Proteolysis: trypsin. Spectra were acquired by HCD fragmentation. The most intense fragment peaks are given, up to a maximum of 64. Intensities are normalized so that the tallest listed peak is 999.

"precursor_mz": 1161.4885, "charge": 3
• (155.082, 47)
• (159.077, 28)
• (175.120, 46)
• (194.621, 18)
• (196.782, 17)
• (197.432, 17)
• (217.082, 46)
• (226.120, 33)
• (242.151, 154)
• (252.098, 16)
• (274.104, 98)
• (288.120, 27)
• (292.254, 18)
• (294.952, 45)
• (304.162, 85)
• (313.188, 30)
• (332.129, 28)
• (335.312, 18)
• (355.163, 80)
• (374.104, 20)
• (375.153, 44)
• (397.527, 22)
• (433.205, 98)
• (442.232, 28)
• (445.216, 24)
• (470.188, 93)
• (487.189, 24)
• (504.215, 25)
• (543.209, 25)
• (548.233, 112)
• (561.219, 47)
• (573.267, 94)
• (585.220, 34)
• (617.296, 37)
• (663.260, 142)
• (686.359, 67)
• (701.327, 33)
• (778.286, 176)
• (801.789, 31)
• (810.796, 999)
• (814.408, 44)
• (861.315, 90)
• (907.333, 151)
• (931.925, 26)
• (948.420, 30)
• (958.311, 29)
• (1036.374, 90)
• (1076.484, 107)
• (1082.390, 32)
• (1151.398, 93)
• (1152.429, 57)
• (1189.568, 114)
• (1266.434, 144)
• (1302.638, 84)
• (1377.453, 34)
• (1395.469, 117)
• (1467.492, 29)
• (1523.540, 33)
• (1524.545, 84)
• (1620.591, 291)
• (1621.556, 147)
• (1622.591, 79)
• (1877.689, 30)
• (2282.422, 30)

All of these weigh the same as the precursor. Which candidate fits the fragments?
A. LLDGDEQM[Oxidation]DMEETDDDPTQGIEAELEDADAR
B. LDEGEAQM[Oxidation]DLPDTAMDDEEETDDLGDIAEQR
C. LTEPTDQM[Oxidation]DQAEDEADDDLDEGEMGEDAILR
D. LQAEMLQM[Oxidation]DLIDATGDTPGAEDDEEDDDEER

Candidate D, LQAEMLQM[Oxidation]DLIDATGDTPGAEDDEEDDDEER.

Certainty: 0.99
Labelled peaks: 810.796 y14^2 | 1620.591 y14 | 778.286 y6 | 242.151 b2 | 907.333 y7 | 1266.434 y10 | 663.260 y5 | 1395.469 y11 | 1189.568 b10 | 548.233 y4 | 1076.484 b9 | 274.104 internal TGD | 433.205 y3 | 573.267 b5 | 470.188 internal PGAED | 1151.398 y9 | 1036.374 y8 | 861.315 y15^2 | 304.162 y2 | 1302.638 b11 | 355.163 internal PGAE | 686.359 b6 | 155.082 internal PG | 217.082 internal DT | 175.120 y1 | 375.153 internal TGDT | 814.408 b7 | 1377.453 y11-H2O | 585.220 internal PGAEDD | 226.120 internal PGA | 1523.540 y13 | 1082.390 y20-NH3^2 | 801.789 y14-H2O^2 | 313.188 b3 | 332.129 y5^2 | 159.077 internal TG | 442.232 b4 | 288.120 internal DAT | 504.215 internal LQM[Oxidation]D | 445.216 internal AEML